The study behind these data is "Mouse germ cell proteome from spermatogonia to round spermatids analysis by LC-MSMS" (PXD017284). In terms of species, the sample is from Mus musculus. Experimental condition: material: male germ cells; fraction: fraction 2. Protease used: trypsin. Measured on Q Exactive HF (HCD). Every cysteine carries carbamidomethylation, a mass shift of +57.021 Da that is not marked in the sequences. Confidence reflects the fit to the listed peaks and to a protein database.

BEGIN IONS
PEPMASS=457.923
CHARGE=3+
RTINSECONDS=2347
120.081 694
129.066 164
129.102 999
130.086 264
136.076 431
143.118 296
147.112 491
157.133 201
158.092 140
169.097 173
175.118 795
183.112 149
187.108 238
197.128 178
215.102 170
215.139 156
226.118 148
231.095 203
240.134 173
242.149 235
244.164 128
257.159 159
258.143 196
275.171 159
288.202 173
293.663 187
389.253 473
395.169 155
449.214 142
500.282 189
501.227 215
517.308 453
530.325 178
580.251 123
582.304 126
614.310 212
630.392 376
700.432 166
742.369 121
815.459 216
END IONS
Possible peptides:
1. AGDKELQLQTLR: confident, 99%
Molecular formula: C58H102N18O20 | Calculated monoisotopic mass: 1370.7518 Da | Matched intensity: 32% | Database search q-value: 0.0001 | From protein: Separin (Espl1, P60330) | Taxon: Mus musculus | Stretches of unproven order: A1-G2, D3-E5
Ions assigned:
m/z 175.118: y1
m/z 389.253: y3
m/z 517.308: y4
m/z 630.392: y5
m/z 501.227: b5
m/z 614.310: b6
m/z 500.282: y4-NH3
m/z 288.202: y2
m/z 129.066: b2
m/z 158.092: y1-NH3
m/z 742.369: b7